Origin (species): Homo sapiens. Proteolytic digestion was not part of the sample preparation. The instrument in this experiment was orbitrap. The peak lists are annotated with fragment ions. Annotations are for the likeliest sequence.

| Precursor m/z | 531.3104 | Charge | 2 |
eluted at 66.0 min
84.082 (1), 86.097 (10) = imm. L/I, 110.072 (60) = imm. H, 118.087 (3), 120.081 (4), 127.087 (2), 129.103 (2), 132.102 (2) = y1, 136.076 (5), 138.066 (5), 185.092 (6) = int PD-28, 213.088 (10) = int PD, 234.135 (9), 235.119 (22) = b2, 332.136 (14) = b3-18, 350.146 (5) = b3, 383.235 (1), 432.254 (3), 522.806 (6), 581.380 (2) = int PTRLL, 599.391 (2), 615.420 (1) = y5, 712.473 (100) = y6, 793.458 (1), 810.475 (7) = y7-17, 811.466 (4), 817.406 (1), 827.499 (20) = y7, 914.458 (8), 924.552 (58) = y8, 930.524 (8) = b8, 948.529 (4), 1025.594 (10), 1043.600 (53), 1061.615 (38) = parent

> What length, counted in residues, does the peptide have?
The peptide is 9 residues long.

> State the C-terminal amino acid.
L/I (leucine or isoleucine).

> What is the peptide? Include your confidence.
HPDPTRLLL
Conf.: 99%
Could also be: nothing close

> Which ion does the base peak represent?
Peak at m/z 712.473, assigned y6: the last 6 residues (PTRLLL), charge 1+.